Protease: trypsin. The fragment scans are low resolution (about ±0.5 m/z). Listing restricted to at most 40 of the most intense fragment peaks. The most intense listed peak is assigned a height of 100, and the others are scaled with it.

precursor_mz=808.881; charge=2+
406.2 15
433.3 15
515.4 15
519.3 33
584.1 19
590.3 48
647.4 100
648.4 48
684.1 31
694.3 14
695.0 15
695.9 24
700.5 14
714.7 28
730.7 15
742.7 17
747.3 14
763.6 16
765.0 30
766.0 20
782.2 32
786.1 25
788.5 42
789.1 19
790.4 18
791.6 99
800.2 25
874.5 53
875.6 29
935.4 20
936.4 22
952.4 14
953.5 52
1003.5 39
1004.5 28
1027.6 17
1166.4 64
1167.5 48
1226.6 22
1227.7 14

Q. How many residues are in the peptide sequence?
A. The peptide is 14 residues long.

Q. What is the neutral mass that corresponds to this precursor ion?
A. Multiplying (m/z − 1.00728) by 2 gives a neutral mass of 1615.747 Da.

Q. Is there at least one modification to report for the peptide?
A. None.

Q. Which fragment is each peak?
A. {"y4": 519.3, "y5 +A": 590.3, "y6 +G": 647.4, "y8 +NL": 874.5, "y9 +E": 1003.5, "y10 +Y": 1166.4, "y12^2+ +SL": 684.1, "b9": 1027.6, "b11 +AQ": 1226.6, "b4-H2O": 433.3, "b8-NH3": 953.5, "p-H2O^2+": 800.2, "y6 iso1": 648.4, "y8 iso1": 875.6, "y9 iso1": 1004.5, "y10 iso1": 1167.5, "b11 iso1": 1227.7}

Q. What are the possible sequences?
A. YSSLYENLGAQSER
Confidence in the match: 0.99